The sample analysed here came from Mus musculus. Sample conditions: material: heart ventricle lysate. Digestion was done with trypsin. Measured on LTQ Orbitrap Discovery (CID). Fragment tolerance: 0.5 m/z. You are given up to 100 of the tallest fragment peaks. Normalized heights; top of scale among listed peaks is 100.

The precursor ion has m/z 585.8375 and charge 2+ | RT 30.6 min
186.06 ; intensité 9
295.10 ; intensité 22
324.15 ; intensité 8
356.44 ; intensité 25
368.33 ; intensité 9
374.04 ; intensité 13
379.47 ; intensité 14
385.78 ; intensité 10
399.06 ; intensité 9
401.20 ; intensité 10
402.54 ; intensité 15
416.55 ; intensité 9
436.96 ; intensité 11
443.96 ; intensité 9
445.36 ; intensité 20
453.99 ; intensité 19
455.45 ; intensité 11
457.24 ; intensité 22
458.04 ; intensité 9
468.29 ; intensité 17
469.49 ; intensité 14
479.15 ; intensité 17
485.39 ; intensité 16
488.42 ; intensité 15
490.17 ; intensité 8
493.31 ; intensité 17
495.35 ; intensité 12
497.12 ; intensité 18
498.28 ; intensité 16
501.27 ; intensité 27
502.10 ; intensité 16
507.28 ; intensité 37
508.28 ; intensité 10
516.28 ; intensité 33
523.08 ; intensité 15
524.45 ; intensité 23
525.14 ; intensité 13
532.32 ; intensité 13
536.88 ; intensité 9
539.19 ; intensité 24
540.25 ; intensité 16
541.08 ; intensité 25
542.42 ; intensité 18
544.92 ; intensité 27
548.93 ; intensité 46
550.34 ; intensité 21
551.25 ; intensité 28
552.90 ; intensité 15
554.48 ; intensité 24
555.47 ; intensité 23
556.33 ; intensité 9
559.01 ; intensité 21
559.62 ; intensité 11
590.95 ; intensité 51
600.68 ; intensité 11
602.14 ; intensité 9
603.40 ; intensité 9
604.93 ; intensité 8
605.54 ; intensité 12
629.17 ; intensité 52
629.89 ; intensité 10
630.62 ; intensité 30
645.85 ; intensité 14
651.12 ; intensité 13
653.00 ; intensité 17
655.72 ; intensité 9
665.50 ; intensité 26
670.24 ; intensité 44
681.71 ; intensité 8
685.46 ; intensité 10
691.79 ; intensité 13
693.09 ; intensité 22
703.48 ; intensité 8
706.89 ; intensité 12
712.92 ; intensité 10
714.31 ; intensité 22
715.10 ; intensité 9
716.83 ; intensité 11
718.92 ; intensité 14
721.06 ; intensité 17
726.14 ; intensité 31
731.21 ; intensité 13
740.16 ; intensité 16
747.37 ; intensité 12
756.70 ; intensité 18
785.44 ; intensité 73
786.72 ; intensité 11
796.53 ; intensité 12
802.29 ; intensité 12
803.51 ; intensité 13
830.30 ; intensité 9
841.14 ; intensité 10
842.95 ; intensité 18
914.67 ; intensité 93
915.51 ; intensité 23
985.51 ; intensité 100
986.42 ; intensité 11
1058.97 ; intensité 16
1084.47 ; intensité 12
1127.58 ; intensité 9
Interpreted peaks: 186.06 b1; 374.04 y3; 445.36 y4; 516.28 y5; 542.42 b5; 629.17 y6; 726.14 b7; 785.44 y8; 914.67 y9; 915.51 y9 13C; 985.51 y10; 986.42 y10 13C
Top hit: [Carbamidomethyl]-KAEGVLAAQAR - more likely than not; or K[Carbamidomethyl]AEGVLAAQAR - less likely
Protein: Laminin subunit beta-2 (Lamb2, Q61292); Position in protein: 1721-1731